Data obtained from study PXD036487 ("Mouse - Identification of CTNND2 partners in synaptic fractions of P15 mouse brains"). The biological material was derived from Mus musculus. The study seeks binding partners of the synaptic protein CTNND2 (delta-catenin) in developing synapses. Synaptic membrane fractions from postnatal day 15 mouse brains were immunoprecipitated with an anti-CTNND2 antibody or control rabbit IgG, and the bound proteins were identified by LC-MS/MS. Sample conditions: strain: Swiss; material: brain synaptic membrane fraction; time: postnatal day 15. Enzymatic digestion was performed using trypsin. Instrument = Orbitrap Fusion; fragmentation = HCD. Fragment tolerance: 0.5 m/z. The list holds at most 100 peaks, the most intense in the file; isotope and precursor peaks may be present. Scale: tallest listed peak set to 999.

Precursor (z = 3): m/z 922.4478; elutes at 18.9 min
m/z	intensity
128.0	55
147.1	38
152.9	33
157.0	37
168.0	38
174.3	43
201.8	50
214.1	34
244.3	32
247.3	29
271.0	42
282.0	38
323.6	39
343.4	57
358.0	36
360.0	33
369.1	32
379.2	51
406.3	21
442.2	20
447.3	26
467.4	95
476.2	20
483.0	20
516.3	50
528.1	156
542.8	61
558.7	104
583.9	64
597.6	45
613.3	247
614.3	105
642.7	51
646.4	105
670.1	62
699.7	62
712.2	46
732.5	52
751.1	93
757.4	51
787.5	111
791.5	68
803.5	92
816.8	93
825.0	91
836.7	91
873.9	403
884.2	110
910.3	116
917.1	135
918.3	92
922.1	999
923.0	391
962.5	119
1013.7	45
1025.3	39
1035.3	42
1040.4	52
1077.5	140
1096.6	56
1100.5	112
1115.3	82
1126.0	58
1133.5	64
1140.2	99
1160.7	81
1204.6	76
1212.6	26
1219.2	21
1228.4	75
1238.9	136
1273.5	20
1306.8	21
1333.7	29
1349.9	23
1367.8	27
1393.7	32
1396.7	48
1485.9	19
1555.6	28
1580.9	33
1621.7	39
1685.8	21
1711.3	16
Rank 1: NSSAQSTKPEHLSPSSENTAVPPSNAK
Est. probability: 90%
Mods: none
Chemical formula: C114H185N35O45
Monoisotopic mass: 2764.3264 Da
Explained intensity: 23%
Cleavages seen: 8 of 26
Protein: Adenomatous polyposis coli protein (Apc, Q61315)
Protein's organism: Mus musculus
Neutral mass: 2764.322 Da
Residues the ladder does not order: N1-S3, Q5-L12, P14-A20, P23-A26
Interpreted peaks: 147.1: y1 | 516.3: y5 | 613.3: y6 | 712.2: y7 | 699.7: y14^2+ | 1485.9: y15 | 1238.9: y24^2+ | 360.0: b4 | 1367.8: b13 | 1077.5: b21^2+ | 1126.0: b22^2+ | 873.9: b26^3+ | 1273.5: y25-H2O^2+ | 271.0: b3-H2O | 787.5: b8-NH3 | 614.3: y6 isotope